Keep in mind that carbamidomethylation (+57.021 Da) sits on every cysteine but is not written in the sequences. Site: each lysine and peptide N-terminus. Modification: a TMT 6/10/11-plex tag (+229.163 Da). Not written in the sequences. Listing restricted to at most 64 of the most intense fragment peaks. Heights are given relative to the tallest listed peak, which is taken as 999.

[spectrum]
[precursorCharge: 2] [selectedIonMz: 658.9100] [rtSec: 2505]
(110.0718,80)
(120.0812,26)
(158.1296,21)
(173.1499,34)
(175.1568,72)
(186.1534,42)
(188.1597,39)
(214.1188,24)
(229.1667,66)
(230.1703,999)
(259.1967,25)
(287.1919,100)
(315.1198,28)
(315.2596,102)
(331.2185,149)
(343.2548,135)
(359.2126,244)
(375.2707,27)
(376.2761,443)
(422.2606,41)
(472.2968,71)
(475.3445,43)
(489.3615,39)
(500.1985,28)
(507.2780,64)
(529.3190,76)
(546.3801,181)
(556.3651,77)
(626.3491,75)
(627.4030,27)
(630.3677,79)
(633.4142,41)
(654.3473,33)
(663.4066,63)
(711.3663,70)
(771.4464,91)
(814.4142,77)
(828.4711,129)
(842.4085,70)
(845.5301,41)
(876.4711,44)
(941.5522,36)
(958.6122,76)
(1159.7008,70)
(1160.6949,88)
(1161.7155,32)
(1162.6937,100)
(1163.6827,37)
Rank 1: ELGEIGLK
Certainty: very strong, 99%
Molecular formula: C54[13C]8H107N11[15N]2O17 | Theoretical neutral mass: 1315.8117 Da | Precursor error: -4.7 ppm | Share of listed intensity explained: 57% | Backbone bonds with an ion: 6 of 7 | Protein: Retinal dehydrogenase 2 (aldh1a2, Q90XS8) | Location: 494-501 | Species: Danio rerio | Order taken from the database: E4-I5
Fragment assignments:
* 376.2761 = y1
* 489.3615 = y2
* 546.3801 = y3
* 845.5301 = y6
* 958.6122 = y7
* 359.2126 = b1
* 472.2968 = b2
* 529.3190 = b3
* 771.4464 = b5
* 828.4711 = b6
* 941.5522 = b7
* 331.2185 = a1
* 230.1703 = cleaved tag

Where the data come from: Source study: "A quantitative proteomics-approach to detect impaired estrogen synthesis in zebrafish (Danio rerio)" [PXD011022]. Species sampled: Danio rerio. The sample was digested using trypsin. MS instrument: Q Exactive.